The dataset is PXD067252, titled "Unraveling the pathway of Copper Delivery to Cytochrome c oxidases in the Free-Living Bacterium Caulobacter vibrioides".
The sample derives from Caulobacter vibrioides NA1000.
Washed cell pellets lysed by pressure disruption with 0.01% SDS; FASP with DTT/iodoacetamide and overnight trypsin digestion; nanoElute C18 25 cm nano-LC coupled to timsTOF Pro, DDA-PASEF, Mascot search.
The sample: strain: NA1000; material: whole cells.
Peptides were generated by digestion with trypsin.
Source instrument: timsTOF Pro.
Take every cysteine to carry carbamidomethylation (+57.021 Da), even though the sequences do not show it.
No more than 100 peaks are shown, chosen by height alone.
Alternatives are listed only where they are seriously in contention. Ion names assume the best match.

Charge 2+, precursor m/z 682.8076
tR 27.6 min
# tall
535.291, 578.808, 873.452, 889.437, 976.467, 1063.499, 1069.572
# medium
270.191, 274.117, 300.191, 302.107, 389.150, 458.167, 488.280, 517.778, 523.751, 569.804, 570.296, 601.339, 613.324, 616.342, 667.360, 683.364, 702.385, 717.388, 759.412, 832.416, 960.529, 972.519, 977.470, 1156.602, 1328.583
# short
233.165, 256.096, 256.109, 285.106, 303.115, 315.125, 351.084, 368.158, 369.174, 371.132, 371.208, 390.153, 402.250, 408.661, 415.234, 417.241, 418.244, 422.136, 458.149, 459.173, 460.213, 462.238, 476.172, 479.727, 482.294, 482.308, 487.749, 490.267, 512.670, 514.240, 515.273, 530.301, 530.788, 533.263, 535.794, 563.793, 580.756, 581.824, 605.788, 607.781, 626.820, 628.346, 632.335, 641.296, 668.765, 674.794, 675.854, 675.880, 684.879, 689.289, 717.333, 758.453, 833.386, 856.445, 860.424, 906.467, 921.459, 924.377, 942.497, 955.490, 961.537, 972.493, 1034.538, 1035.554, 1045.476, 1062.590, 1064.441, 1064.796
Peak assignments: a2+ = 274.117, b3-H2O+ = 371.132, b3+ = 389.150, b3+ M+1 = 390.153, y3+ = 417.241, b4-H2O+ = 458.167, b4-H2O+ M+1 = 459.173, b4+ = 476.172, y9-H2O++ = 479.727, y4+ = 488.280, y5+ = 616.342, y6+ = 717.388, y7+ = 832.416, y8+ = 889.437, y9+ = 976.467, y9+ M+1 = 977.470, y10-H2O+ = 1045.476, y10+ = 1063.499
Best hit: DWSSGDTQALER
Estimated probability: 99%
PTMs: none
Elemental formula: C56H85N17O23
Calculated mass: 1363.6004 Da
Matched intensity: 31%
Backbone bonds with an ion: 8 of 11
Protein match: histidine kinase (CCNA_03066, A0A0H3CC97)
Protein's organism: Caulobacter vibrioides
Observed mass: 1363.601 Da
Order not shown by the fragments: D1-W2, L10-R12